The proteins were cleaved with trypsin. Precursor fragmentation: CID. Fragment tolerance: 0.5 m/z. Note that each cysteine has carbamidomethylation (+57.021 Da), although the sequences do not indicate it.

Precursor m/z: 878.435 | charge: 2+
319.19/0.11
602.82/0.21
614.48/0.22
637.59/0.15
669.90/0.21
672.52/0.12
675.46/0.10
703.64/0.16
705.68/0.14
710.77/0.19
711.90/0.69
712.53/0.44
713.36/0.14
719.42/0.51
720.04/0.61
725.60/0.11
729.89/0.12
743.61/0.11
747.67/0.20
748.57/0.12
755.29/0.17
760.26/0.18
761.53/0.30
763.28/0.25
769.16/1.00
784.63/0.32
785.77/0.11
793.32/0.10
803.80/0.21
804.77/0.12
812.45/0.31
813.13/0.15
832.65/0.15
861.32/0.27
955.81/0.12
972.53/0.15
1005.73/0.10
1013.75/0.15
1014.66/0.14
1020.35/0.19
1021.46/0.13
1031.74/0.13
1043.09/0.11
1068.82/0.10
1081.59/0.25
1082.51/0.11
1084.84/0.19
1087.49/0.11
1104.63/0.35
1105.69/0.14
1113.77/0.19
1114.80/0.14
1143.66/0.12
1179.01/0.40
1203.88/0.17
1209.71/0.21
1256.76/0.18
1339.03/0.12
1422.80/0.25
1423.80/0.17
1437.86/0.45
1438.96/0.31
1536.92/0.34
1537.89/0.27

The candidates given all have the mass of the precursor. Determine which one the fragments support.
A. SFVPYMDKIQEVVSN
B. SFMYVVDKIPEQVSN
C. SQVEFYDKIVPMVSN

Option A. b and y ions with a match: 16 for A, 8 for B and 7 for C.

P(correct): 0.99
Peak annotations: 319.19: y3+, 669.90: b11++, 675.46: y6+, 711.90: y12++, 719.42: b12++, 761.53: y13++, 769.16: b13++, 812.45: b14++ or a7+, 1031.74: y9+, 1081.59: b9+, 1082.51: b9+ isotope, 1209.71: b10+, 1422.80: y12+, 1423.80: y12+ isotope, 1437.86: b12+, 1438.96: b12+ isotope, 1536.92: b13+, 1537.89: b13+ isotope